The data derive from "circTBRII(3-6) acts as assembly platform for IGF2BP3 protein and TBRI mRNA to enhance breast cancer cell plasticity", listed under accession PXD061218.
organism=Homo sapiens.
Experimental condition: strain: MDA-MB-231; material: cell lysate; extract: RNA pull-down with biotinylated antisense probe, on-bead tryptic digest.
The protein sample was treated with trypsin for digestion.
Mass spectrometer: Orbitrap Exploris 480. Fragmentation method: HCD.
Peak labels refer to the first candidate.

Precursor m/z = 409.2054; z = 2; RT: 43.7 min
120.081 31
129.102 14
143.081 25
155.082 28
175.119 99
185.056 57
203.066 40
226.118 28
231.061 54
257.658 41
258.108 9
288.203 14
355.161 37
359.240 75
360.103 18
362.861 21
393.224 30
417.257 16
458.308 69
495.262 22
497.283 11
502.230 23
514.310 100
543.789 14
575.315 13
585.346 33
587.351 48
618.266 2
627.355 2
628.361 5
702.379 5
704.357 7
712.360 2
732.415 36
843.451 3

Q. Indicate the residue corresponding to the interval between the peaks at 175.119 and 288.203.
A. The spacing of 113.084 matches leucine or isoleucine (L/I), whose residue mass is 113.084.

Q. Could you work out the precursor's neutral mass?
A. In daltons, 816.396, from (m/z − 1.00728) × 2.

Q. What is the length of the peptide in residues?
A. It has 7 residues.

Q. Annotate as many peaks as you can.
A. 175.119 [y1], 203.066 [a2], 231.061 [b2], 288.203 [y2], 359.240 [y3], 360.103 [b3], 458.308 [y4], 587.351 [y5], 702.379 [y6]

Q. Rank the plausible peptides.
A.
#1 DDEVAIR [99%]

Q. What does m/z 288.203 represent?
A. Assignment for m/z 288.203: y2, i.e. the last 2 residues (IR), charge 1+.

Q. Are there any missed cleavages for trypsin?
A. No site was missed.

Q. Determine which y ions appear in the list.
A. y1, y2, y3, y4, y5 and y6.

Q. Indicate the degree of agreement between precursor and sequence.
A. The calculated m/z is 409.2061, so the error is -1.8 ppm.